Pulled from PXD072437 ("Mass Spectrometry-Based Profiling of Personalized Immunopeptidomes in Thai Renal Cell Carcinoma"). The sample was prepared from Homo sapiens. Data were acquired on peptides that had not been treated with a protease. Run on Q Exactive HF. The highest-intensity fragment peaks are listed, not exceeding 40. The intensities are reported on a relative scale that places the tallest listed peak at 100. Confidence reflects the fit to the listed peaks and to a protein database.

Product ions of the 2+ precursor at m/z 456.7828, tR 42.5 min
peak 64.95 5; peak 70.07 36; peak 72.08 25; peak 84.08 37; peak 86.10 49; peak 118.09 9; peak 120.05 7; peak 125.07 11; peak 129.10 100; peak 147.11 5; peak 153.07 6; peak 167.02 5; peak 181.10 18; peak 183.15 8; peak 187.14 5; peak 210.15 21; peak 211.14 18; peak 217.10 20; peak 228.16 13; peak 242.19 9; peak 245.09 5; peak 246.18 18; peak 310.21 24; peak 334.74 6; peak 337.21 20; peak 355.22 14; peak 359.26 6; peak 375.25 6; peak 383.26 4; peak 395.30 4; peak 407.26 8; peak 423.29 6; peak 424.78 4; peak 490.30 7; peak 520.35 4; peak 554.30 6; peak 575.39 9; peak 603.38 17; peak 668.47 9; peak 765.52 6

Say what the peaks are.
mz,ion
118.09,y1 +V
246.18,y2 +K
359.26,y3 +I
668.47,y6 +PLV
334.74,y6(2+)
765.52,y7 +P
383.26,y7(2+)
245.09,b2 +M[Oxidation]P
554.30,b5 +PLV
181.10,b2-CH4SO
490.30,b5-CH4SO
603.38,b6-CH4SO
120.05,a1
217.10,a2
424.78,precursor-CH4SO(2+)
310.21,int. PLV
407.26,int. PPLV
423.29,int. PLVI
520.35,int. PPLVI
70.07,imm(P)
72.08,imm(V)
84.08,imm(K-NH3)
86.10,imm(L/I)

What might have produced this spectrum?
1. M[Oxidation]PPLVIKV, probability 0.99

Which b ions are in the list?
b2 and b5.

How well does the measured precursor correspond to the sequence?
The computed m/z is 456.7830; the error is therefore -0.4 ppm.